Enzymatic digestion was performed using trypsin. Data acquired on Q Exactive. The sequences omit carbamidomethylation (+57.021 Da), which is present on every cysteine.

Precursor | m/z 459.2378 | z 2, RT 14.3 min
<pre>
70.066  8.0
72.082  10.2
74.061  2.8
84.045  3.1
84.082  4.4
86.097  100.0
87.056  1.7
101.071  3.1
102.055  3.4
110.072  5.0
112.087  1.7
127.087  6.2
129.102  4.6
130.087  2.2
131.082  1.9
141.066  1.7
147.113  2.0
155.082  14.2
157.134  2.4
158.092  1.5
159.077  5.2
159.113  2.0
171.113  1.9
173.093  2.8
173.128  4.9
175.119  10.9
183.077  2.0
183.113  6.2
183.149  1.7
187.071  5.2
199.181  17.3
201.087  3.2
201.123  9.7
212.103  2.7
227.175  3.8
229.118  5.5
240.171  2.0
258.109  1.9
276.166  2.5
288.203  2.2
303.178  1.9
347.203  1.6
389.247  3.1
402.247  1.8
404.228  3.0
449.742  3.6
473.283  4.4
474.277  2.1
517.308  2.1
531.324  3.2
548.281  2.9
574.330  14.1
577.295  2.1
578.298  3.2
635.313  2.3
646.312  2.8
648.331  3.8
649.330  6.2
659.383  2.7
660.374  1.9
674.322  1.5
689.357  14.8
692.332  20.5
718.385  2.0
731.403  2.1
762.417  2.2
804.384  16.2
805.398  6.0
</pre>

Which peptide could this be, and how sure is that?
LDDGQTIR, 0.99

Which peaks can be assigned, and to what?
m/z 74.061: imm(T)
m/z 84.045: imm(Q-NH3)
m/z 86.097: imm(L/I)
m/z 101.071: imm(Q)
m/z 112.087: imm(R-NH3)
m/z 158.092: y1-NH3+
m/z 175.119: y1+
m/z 201.123: a2+
m/z 229.118: b2+
m/z 288.203: y2+
m/z 389.247: y3+
m/z 517.308: y4+
m/z 574.330: y5+
m/z 689.357: y6+
m/z 804.384: y7+

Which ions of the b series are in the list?
b2.

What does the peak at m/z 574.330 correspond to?
What appears at m/z 574.330 is y5+, namely the last 5 residues (GQTIR), charge 1+.

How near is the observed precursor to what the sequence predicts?
Computed m/z 459.2380, giving -0.4 ppm error.